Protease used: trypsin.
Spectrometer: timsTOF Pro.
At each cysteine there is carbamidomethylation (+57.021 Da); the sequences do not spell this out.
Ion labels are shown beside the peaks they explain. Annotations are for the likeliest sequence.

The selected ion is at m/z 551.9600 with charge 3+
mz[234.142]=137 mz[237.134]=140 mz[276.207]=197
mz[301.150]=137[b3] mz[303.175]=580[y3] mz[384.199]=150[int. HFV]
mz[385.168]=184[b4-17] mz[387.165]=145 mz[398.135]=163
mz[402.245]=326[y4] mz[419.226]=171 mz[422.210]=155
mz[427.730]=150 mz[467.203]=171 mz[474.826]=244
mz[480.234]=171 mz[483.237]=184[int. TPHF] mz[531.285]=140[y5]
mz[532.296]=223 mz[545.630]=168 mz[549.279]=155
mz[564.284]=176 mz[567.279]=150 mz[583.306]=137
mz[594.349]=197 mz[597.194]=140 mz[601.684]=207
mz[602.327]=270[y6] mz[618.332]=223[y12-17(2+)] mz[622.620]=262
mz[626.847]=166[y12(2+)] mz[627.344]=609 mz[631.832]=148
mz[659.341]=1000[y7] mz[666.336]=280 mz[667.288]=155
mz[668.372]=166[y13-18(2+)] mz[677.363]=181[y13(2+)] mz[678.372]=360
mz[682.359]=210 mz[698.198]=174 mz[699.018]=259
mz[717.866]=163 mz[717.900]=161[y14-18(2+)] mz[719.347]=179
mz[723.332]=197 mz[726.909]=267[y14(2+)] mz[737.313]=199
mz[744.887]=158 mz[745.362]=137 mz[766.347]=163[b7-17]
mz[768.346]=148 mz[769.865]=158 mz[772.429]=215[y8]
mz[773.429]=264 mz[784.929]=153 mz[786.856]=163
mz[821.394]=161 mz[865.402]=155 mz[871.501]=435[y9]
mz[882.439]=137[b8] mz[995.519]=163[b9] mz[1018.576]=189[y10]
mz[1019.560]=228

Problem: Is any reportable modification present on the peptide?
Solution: The answer is no.

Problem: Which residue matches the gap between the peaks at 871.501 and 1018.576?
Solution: The gap comes to 147.075. The residue that fits is phenylalanine (F), residue mass 147.068.

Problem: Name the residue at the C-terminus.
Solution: Arginine (R)

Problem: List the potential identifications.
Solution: SNVTPHFVIGAEVGAR
Certainty: 99%